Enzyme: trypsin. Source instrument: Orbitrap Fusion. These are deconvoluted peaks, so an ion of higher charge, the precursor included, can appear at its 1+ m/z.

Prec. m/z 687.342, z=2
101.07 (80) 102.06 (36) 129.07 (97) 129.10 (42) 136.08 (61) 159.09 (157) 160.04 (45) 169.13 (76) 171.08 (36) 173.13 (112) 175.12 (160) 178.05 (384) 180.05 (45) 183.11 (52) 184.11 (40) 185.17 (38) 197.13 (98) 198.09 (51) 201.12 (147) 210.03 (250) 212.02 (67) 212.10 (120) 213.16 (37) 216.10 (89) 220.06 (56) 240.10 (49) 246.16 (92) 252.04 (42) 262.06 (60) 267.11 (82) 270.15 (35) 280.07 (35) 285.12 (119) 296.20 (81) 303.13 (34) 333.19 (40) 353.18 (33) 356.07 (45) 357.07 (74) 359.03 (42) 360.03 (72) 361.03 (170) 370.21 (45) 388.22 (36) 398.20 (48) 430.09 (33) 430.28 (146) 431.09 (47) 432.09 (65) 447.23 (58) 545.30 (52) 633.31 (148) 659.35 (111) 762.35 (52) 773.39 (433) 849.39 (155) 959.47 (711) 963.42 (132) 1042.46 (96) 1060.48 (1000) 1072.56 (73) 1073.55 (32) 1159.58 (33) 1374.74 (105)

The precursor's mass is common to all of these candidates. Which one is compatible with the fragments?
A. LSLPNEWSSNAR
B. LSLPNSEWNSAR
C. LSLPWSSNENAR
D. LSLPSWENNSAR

The answer is B. In terms of matched b and y ions, the counts are 7 for A, 10 for B, 5 for C and 7 for D.

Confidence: 99%
Fragment assignments: immonium E at 102.06; immonium W at 159.09; a2 at 173.13; y1 at 175.12; b2-H2O at 183.11; b2 at 201.12; y2 at 246.16; b3-H2O at 296.20; y3 at 333.19; y4 at 447.23; y5 at 633.31; y6 at 762.35; y7 at 849.39; y8 at 963.42; y9-H2O at 1042.46; y9 at 1060.48